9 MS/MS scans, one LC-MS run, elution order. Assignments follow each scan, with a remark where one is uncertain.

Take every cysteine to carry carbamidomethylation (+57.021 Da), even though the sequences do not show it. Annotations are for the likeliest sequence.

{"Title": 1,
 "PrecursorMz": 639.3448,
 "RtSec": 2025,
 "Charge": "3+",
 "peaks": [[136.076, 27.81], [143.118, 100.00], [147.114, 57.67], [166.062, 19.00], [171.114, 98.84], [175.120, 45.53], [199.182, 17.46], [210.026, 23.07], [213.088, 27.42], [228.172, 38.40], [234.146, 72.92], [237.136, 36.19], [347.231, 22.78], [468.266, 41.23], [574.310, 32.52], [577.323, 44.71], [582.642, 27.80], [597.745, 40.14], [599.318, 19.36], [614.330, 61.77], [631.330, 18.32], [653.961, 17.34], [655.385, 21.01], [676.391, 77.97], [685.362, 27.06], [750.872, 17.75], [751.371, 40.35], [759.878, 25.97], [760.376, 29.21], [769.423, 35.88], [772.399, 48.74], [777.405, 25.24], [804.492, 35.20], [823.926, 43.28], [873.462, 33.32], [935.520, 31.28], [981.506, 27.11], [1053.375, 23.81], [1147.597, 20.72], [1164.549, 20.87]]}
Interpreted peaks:
147.11  y(1) +K
234.15  y(2) +S
347.23  y(3) +I
577.32  y(5) +TE
676.39  y(6) +V
804.49  y(7) +K
935.52  y(8) +M
468.27  y(8)++
1147.60  y(10) +PD
574.31  y(10)++
631.33  y(11)++ +N
759.88  y(13)++ +QE
823.93  y(14)++ +K
873.46  y(15)++ +V
582.64  y(15)+++
171.11  b(2) +AV
655.39  b(6)
769.42  b(7) +N
981.51  b(9) +PD
750.87  y(13)-H2O++
751.37  y(13)-NH3++
143.12  a(2)
213.09  int. PD
228.17  int. VK
760.38  y(13)++ isotope
ID: AVVKQENPDMKVTEISK
P(correct): 99%
Elemental formula: C82H142N22O28S
Explained intensity: 69%
Protein: ATHMG (ARABIDOPSIS THALIANA HIGH MOBILITY GROUP) transcription factor (Esi_0159_0039, D7FLE3)
Stretches of unproven order: A1-V2, Q5-E6, P8-D9, T13-E14

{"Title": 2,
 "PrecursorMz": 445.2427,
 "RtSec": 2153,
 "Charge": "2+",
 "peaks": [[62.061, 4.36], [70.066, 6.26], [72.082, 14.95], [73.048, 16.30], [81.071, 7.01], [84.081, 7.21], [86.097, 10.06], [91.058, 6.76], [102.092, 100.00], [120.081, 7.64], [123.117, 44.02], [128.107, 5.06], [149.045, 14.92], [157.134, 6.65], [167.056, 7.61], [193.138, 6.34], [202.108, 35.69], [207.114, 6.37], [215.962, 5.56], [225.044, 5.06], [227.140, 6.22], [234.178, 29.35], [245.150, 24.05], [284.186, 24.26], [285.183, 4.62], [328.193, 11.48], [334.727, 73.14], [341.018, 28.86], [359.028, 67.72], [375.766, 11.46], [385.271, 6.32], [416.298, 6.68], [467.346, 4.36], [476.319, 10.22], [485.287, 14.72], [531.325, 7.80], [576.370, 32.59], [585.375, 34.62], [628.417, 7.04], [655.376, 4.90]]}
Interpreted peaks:
655.38  y(7)
328.19  y(7)++
227.14  y(2)-NH3
207.11  a(2)
70.07  immonium P
84.08  immonium K-NH3
86.10  immonium L/I
120.08  immonium F
ID: FSPGLGSPK
P(correct): 60%

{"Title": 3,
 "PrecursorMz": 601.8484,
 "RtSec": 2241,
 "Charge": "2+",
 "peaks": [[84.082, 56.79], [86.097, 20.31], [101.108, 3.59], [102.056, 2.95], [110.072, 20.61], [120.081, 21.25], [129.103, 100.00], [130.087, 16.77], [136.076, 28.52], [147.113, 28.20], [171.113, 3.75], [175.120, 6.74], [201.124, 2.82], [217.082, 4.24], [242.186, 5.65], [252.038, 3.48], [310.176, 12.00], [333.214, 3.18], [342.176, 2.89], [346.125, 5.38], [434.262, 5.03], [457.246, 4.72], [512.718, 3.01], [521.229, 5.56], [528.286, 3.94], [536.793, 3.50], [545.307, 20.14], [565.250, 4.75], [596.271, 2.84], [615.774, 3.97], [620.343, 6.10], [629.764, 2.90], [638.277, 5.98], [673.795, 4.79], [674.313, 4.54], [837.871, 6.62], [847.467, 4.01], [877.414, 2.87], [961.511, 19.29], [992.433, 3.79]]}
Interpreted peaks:
147.11  y(1) +K
333.21  y(3) +SV
434.26  y(4) +T
620.34  y(5) +W
847.47  y(7) +NL
961.51  y(8) +N
545.31  y(9)++ +K
242.19  b(2) +IK
129.10  y(1)-H2O
130.09  y(1)-NH3
536.79  y(9)-NH3++
342.18  int. NNL
84.08  immonium K-NH3
86.10  immonium L/I
101.11  immonium K
ID: IKNNLWTSVK
P(correct): 99%
Elemental formula: C55H91N15O15
Explained intensity: 63%
Protein: Uncharacterized protein (Esi_0073_0139, D7G6E5)
Stretches of unproven order: N4-L5, S8-V9
Probably co-isolated: KSEEVTHDDYAAFYK, 3+, precursor 601.61. Ions: y(2) 310.18, y(3) 457.25, y(4) 528.29, y(7) 877.41, y(8) 992.43

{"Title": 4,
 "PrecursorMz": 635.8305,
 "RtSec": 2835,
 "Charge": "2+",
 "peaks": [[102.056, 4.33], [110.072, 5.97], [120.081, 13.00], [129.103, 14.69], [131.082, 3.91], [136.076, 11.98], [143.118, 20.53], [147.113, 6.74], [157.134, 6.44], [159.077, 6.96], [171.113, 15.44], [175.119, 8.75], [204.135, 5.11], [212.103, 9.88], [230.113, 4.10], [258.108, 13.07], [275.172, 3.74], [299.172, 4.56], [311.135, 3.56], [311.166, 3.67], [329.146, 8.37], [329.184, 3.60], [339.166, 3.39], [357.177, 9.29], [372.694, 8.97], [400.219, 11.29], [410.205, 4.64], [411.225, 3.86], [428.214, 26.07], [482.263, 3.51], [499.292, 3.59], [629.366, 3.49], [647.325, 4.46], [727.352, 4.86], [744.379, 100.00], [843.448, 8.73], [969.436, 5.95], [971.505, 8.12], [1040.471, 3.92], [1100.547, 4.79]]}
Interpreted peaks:
175.12  y(1) +R
647.33  y(6)
744.38  y(7) +P
372.69  y(7)++
843.45  y(8) +V
971.51  y(10) +GA
1100.55  y(11) +E
171.11  b(2) +AV
357.18  b(4) +EG
428.21  b(5) +A
727.35  y(7)-NH3
339.17  b(4)-H2O
410.21  b(5)-H2O
143.12  a(2)
329.18  a(4)
400.22  a(5)
212.10  int. GPG
258.11  int. EGA
102.06  immonium E
120.08  immonium F
ID: AVEGAVPGPGNFR
P(correct): 99%
Elemental formula: C56H87N17O17
Explained intensity: 71%
Protein: protein-synthesizing GTPase (EIF2S3, D8LMY1)
Stretches of unproven order: A1-V2, G8-F12

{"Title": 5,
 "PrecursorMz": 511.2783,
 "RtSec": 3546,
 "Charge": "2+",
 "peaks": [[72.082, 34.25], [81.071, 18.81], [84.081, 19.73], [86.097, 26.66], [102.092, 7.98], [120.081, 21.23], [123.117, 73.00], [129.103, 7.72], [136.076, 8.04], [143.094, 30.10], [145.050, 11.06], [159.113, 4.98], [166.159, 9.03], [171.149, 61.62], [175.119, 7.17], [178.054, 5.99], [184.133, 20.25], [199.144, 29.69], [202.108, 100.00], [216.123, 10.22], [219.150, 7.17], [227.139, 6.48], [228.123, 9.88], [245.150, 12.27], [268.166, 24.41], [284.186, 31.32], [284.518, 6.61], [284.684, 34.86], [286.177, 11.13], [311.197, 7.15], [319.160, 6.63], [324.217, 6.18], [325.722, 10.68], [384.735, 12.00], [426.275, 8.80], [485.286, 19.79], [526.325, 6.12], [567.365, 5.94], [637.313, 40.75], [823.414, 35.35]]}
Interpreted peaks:
175.12  y(1) +R
637.31  y(5)
319.16  y(5)++
823.41  y(7) +SV
199.14  b(2) +VV
286.18  b(3) +S
268.17  b(3)-H2O
171.15  a(2)
72.08  immonium V
120.08  immonium F
ID: VVSVPSMFR
P(correct): 99%
Elemental formula: C46H76N12O12S
Explained intensity: 34%
Protein: transketolase (Esi_0002_0327, D7FQF5)
Stretches of unproven order: P5-F8

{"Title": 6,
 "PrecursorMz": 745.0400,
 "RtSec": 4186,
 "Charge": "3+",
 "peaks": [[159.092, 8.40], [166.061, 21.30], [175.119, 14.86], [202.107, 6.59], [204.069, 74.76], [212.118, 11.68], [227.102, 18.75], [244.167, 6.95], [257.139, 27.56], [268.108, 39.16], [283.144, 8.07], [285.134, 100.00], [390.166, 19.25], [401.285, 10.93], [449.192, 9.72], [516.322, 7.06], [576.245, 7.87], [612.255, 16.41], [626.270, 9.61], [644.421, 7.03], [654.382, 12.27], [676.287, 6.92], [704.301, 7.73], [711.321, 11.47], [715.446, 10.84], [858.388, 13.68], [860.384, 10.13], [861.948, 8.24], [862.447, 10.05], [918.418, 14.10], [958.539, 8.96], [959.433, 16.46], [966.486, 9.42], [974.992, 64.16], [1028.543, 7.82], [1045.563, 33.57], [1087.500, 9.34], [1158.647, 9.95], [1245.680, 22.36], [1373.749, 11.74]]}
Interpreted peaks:
175.12  y(1) +R
401.29  y(3) +LI
516.32  y(4) +D
644.42  y(5) +K
715.45  y(6) +A
958.54  y(8) +NE
1045.56  y(9) +S
1158.65  y(10) +I
1245.68  y(11) +S
1373.75  y(12) +Q
861.95  y(14)++ +YW
974.99  y(16)++ +PE
285.13  b(2) +FH
860.38  b(6)
1028.54  y(9)-NH3
966.49  y(16)-NH3++
257.14  a(2)
227.10  int. PE
390.17  int. PEY
576.25  int. PEYW
704.30  int. PEYWQ
159.09  immonium W
862.45  y(14)++ isotope
ID: FHPEYWQSISNEAKDLIR
P(correct): 99%
Elemental formula: C102H149N27O30
Explained intensity: 60%
Protein: Possible CDPK (CDPK, D8LP07)
Stretches of unproven order: F1-H2, P3-E4, Y5-W6, N11-E12

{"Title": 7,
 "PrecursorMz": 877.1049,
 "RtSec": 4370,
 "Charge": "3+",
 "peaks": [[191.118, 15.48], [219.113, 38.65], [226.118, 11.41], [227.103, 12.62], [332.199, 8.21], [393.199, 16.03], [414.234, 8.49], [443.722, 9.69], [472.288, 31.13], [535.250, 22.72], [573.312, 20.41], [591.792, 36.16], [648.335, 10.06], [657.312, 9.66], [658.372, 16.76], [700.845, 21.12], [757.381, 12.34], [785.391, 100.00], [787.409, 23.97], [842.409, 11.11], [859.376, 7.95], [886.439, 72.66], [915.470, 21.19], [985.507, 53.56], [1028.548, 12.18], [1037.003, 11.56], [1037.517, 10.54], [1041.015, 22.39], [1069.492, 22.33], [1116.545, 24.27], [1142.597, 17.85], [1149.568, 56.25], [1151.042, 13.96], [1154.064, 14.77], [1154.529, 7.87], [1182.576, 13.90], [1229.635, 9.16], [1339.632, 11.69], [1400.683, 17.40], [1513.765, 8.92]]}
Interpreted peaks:
573.31  y(5)
785.39  y(7) +PD
393.20  y(7)++
886.44  y(8) +T
443.72  y(8)++
985.51  y(9) +V
1116.55  y(10) +M
1229.64  y(11) +L
1037.00  y(19)++
1149.57  y(21)++ +PQ
219.11  b(2) +FA
332.20  b(3) +L
1400.68  b(13)
700.85  b(13)++
1513.77  b(14) +L
757.38  b(14)++
191.12  a(2)
226.12  int. PQ
ID: FALPQGATRDDVELMVTPDNNGLR
P(correct): 90%
Elemental formula: C112H181N33O38S
Explained intensity: 59%
Protein: SHSP domain-containing protein (Esi_0255_0014, D7FTP7)
Stretches of unproven order: F1-A2, P4-Q5, G6-E13, P18-D19, N20-R24

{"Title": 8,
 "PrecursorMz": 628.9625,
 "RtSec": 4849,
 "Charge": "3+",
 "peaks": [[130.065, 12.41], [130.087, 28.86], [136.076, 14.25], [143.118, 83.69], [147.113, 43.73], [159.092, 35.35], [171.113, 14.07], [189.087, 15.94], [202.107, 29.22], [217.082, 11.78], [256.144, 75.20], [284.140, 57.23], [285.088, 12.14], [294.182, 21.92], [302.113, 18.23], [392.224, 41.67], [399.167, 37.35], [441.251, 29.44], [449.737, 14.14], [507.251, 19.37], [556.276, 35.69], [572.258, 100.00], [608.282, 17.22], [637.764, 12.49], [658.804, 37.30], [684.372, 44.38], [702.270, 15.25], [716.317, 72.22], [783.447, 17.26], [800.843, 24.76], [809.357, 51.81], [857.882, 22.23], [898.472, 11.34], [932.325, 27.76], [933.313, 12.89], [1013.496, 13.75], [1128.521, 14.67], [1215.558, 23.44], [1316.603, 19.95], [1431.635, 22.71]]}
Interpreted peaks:
147.11  y(1) +K
294.18  y(2) +F
441.25  y(3) +F
556.28  y(4) +D
684.37  y(5) +K
783.45  y(6) +V
392.22  y(6)++
898.47  y(7) +D
449.74  y(7)++
1013.50  y(8) +D
507.25  y(8)++
1128.52  y(9) +D
1215.56  y(10) +S
608.28  y(10)++
1316.60  y(11) +T
658.80  y(11)++
1431.64  y(12) +D
716.32  y(12)++
809.36  y(13)++ +W
857.88  y(14)++ +P
572.26  y(14)+++
171.11  b(2) +GL
130.09  y(1)-NH3
800.84  y(13)-NH3++
143.12  a(2)
189.09  int. TS
217.08  int. DT
256.14  int. PW-CO
284.14  int. PW
302.11  int. WD
399.17  int. PWD
702.27  int. PWDTSD
159.09  immonium W
ID: GLPWDTSDDDVKDFFK
P(correct): 99%
Elemental formula: C86H121N19O29
Explained intensity: 90%
Protein: Protein for assembly of pre-ribosomal particles containing 18S rRNA (Esi_0145_0036, D8LF99)
Stretches of unproven order: G1-L2

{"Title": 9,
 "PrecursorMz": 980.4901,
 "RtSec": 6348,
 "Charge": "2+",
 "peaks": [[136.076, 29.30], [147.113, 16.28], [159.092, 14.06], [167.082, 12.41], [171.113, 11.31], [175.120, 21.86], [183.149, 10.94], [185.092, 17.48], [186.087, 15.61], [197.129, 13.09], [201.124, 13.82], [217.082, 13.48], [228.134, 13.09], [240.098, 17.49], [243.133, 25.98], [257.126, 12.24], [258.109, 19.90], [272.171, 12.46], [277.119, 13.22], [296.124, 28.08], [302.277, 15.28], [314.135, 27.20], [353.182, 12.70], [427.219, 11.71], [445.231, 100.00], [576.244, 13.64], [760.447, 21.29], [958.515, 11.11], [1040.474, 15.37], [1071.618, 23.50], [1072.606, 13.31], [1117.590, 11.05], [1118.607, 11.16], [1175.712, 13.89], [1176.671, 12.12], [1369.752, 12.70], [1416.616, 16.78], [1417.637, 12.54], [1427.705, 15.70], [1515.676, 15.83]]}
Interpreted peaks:
147.11  y(1) +K
1427.71  y(13)
186.09  b(3) +GGA
ID: GGAFSLGAESLEEFFGLTK
P(correct): 60%

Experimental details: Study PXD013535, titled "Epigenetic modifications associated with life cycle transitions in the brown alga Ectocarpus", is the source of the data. Source organism: Ectocarpus siliculosus. Sample conditions: strain: Ec32; material: histones from isolated nuclei; extract: acid-extracted histones, SDS-PAGE gel band, protease digest. Digested with trypsin. Measured on Q Exactive HF-X (HCD).